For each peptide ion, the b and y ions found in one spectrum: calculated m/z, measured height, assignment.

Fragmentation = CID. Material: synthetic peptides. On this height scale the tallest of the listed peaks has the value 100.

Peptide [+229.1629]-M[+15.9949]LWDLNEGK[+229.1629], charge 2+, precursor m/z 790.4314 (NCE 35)
376.2757 18% (y(1))
377.2056 25% (b(1))
433.2972 100% (y(2))
490.2897 14% (b(2))
545.7902 4% (y(7)++)
562.3398 28% (y(3))
602.3322 23% (y(8)++)
676.3827 65% (y(4))
904.4937 59% (y(6))
1018.5229 10% (b(6))
1090.5730 38% (y(7))
1147.5656 37% (b(7))
1203.6571 37% (y(8))
1204.5870 24% (b(8))

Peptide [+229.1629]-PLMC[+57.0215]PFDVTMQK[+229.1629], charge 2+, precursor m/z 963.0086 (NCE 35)
376.2757 39% (y(1))
440.3070 35% (b(2))
504.3343 16% (y(2))
549.2968 3% (y(7)++)
571.3475 36% (b(3))
597.8231 4% (y(8)++)
635.3748 19% (y(3))
677.8384 26% (y(9)++)
731.3782 60% (b(4))
736.4225 26% (y(4))
743.3587 4% (y(10)++)
828.4309 8% (b(5))
835.4909 85% (y(5))
950.5178 9% (y(6))
975.4993 11% (b(6))
1090.5262 83% (b(7))
1097.5863 7% (y(7))
1189.5947 16% (b(8))
1194.6390 100% (y(8))
1290.6423 9% (b(9))
1354.6697 41% (y(9))
1421.6829 9% (b(10))
1485.7102 23% (y(10))
1549.7415 13% (b(11))
1598.7942 3% (y(11))

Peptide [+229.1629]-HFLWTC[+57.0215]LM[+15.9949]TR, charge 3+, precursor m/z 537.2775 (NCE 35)
175.1190 2% (y(1))
257.6524 8% (b(2)++)
268.6467 1% (y(4)++)
276.1666 6% (y(2))
314.1944 22% (b(3)++)
348.6620 12% (y(5)++)
367.2291 15% (b(1))
399.1859 35% (y(6)++)
407.2341 43% (b(4)++)
423.2020 15% (y(3))
457.7579 44% (b(5)++)
492.2255 100% (y(7)++)
514.2975 34% (b(2))
548.7675 5% (y(8)++)
594.3153 8% (b(7)++)
622.3018 2% (y(9)++)
627.3816 87% (b(3))
667.8330 10% (b(8)++)
696.3168 59% (y(5))
718.3568 7% (b(9)++)
797.3644 56% (y(6))
813.4609 20% (b(4))
914.5086 6% (b(5))
983.4437 21% (y(7))

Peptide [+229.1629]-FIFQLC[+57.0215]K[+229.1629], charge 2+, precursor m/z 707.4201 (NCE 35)
376.2757 39% (y(1))
377.2386 4% (b(1))
462.7624 15% (y(5)++)
490.3227 61% (b(2))
536.3064 74% (y(2))
637.3911 48% (b(3))
649.3904 67% (y(3))
765.4497 62% (b(4))
777.4490 54% (y(4))
878.5338 41% (b(5))
924.5175 100% (y(5))
1037.6016 2% (y(6))
1038.5643 19% (b(6))

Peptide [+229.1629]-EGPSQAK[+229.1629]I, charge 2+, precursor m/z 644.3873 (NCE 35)
359.2128 41% (b(1))
388.2474 2% (y(5)++)
416.2343 19% (b(2))
465.2845 4% (y(7)++)
489.3598 16% (y(2))
513.2870 6% (b(3))
560.3969 20% (y(3))
578.8400 100% (b(7)++)
600.3190 10% (b(4))
688.4555 6% (y(4))
728.3776 13% (b(5))
775.4875 5% (y(5))
799.4147 11% (b(6))
872.5403 23% (y(6))
929.5618 65% (y(7))

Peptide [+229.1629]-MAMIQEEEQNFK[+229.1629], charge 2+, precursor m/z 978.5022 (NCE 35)
361.2107 29% (b(1))
376.2757 100% (y(1))
432.2478 61% (b(2))
512.2690 8% (y(6)++)
523.3442 21% (y(2))
563.2883 63% (b(3))
576.7903 3% (y(7)++)
637.3871 29% (y(3))
676.3724 74% (b(4))
697.3617 5% (y(9)++)
762.8819 24% (y(10)++)
765.4457 50% (y(4))
798.4005 8% (y(11)++)
804.4309 45% (b(5))
894.4882 24% (y(5))
933.4735 61% (b(6))
1023.5308 37% (y(6))
1062.5161 32% (b(7))
1152.5735 45% (y(7))
1191.5587 50% (b(8))
1280.6320 50% (y(8))
1319.6173 16% (b(9))
1393.7161 32% (y(9))
1433.6603 21% (b(10))
1524.7566 26% (y(10))
1580.7286 47% (b(11))
1595.7937 26% (y(11))

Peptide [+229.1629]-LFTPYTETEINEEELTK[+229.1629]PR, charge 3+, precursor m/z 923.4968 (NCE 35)
272.1717 5% (y(2))
315.2184 16% (y(3)++)
343.2543 46% (b(1))
365.7423 8% (y(4)++)
422.2843 24% (y(5)++)
486.8056 19% (y(6)++)
490.3227 43% (b(2))
551.3269 27% (y(7)++)
591.3704 86% (b(3))
615.8482 14% (y(8)++)
629.4296 27% (y(3))
672.8697 22% (y(9)++)
688.4232 14% (b(4))
729.4117 54% (y(10)++)
730.4773 30% (y(4))
793.9330 19% (y(11)++)
843.5613 30% (y(5))
844.4568 51% (y(12)++)
851.4865 51% (b(5))
908.9781 62% (y(13)++)
952.5341 16% (b(6))
959.5020 16% (y(14)++)
972.6039 30% (y(6))
1041.0337 11% (y(15)++)
1081.5768 38% (b(7))
1089.5601 81% (y(16)++)
1101.6465 35% (y(7))
1140.0839 24% (y(17)++)
1182.6244 11% (b(8))
1213.6180 100% (y(18)++)
1230.6891 35% (y(8))
1249.1593 51% (b(17)++)
1297.6857 27% (b(18)++)
1311.6670 35% (b(9))
1344.7321 38% (y(9))
1424.7511 22% (b(10))
1457.8162 16% (y(10))
1538.7939 3% (b(11))
1586.8588 3% (y(11))
1667.8365 8% (b(12))
1687.9064 32% (y(12))
1816.9490 3% (y(13))
1925.9218 3% (b(14))

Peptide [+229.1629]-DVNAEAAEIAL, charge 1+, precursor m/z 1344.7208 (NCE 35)
444.2656 2% (b(2))
558.3085 6% (b(3))
629.3456 7% (b(4))
758.3882 21% (b(5))
829.4253 22% (b(6))
900.4624 25% (b(7))
901.4625 2% (y(9))
1029.5050 83% (b(8))
1142.5891 100% (b(9))
1213.6262 77% (b(10))

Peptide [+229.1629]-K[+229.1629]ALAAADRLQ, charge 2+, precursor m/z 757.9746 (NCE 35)
260.1605 2% (y(2))
372.7036 3% (y(7)++)
416.2616 40% (y(3))
457.3154 5% (b(5)++)
464.7642 2% (y(9)++)
492.8340 5% (b(6)++)
531.2885 4% (y(4))
550.3474 35% (b(7)++)
587.4281 29% (b(1))
602.3256 6% (y(5))
628.3979 100% (b(8)++)
658.4652 16% (b(2))
673.3628 11% (y(6))
684.9400 77% (b(9)++)
771.5493 13% (b(3))
842.5864 15% (b(4))
857.4839 10% (y(8))
913.6235 11% (b(5))
928.5211 27% (y(9))
984.6606 8% (b(6))
1099.6876 68% (b(7))
1255.7887 3% (b(8))
1368.8727 4% (b(9))

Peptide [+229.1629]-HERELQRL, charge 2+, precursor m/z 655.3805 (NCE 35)
367.2291 12% (b(1))
416.2616 4% (y(3))
447.7534 4% (b(5)++)
496.2717 36% (b(2))
511.7827 12% (b(6)++)
529.3456 20% (y(4))
589.8333 100% (b(7)++)
781.4154 12% (b(4))
814.4894 20% (y(6))
943.5320 4% (y(7))
1022.5580 8% (b(6))

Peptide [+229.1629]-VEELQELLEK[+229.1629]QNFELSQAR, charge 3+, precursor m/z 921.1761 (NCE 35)
329.2386 15% (b(1))
374.2146 2% (y(3))
458.2812 23% (b(2))
461.2467 13% (y(4))
574.3307 48% (y(5))
587.3238 40% (b(3))
700.4079 21% (b(4))
703.3734 15% (y(6))
725.4042 65% (y(10)++)
789.9255 31% (y(11)++)
828.4664 27% (b(5))
835.4925 65% (b(10)++)
846.4675 29% (y(12)++)
850.4418 17% (y(7))
899.5217 44% (b(11)++)
903.0096 48% (y(13)++)
956.5432 42% (b(12)++)
957.5090 62% (b(6))
964.4847 27% (y(8))
967.5309 17% (y(14)++)
1030.0774 33% (b(13)++)
1031.5602 23% (y(15)++)
1070.5931 31% (b(7))
1088.1022 52% (y(16)++)
1092.5432 25% (y(9))
1094.5988 100% (b(14)++)
1151.1407 46% (b(15)++)
1152.6235 37% (y(17)++)
1183.6771 21% (b(8))
1194.6567 21% (b(16)++)
1217.1448 79% (y(18)++)
1258.6860 17% (b(17)++)
1294.2046 50% (b(18)++)
1312.7197 31% (b(9))
1449.8011 8% (y(10))
1578.8438 8% (y(11))
1691.9279 4% (y(12))

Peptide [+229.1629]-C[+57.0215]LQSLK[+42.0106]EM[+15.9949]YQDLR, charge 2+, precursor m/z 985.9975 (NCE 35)
288.2030 66% (y(2))
390.2009 41% (b(1))
403.2299 12% (y(3))
485.7186 9% (y(7)++)
501.2862 18% (b(6)++)
503.2849 27% (b(2))
531.2885 10% (y(4))
565.8075 2% (b(7)++)
570.7713 16% (y(8)++)
627.3134 10% (y(9)++)
631.3435 77% (b(3))
639.3252 10% (b(8)++)
670.8294 15% (y(10)++)
694.3519 23% (y(5))
718.3755 50% (b(4))
720.8569 5% (b(9)++)
734.8586 17% (y(11)++)
784.8862 11% (b(10)++)
791.4007 42% (y(12)++)
831.4596 63% (b(5))
841.3873 41% (y(6))
842.3996 22% (b(11)++)
898.9417 31% (b(12)++)
970.4299 35% (y(7))
1001.5651 72% (b(6))
1130.6077 89% (b(7))
1140.5354 36% (y(8))
1253.6195 28% (y(9))
1277.6431 42% (b(8))
1340.6515 42% (y(10))
1440.7064 17% (b(9))
1468.7101 16% (y(11))
1568.7650 16% (b(10))
1581.7941 16% (y(12))
1683.7920 100% (b(11))
1796.8760 25% (b(12))